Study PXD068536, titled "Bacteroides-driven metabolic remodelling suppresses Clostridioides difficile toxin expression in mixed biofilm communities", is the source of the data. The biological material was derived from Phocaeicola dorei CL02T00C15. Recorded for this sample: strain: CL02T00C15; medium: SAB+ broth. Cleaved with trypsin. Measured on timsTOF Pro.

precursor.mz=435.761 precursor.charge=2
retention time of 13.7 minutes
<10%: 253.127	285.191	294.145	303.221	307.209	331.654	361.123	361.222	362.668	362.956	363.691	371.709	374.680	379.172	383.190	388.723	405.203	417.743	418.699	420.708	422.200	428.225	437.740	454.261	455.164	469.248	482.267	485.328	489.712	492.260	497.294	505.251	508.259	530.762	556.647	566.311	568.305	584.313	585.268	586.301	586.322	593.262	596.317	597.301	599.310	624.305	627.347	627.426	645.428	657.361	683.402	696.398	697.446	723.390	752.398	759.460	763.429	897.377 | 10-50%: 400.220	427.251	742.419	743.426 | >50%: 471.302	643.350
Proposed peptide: KVGDPAKR
Assignment confidence: very strong
Formula: C37H67N13O11
Source protein: Chaperone protein DnaK (dnaK, A0A076IPJ1)
Observed mass: 869.507 Da
Annotated peaks:
471.30,y4
586.32,y5
643.35,y6
742.42,y7
371.71,y7²⁺
285.19,b3
400.22,b4
568.31,b6
696.40,b7
383.19,b4-NH3
427.25,prec-NH3²⁺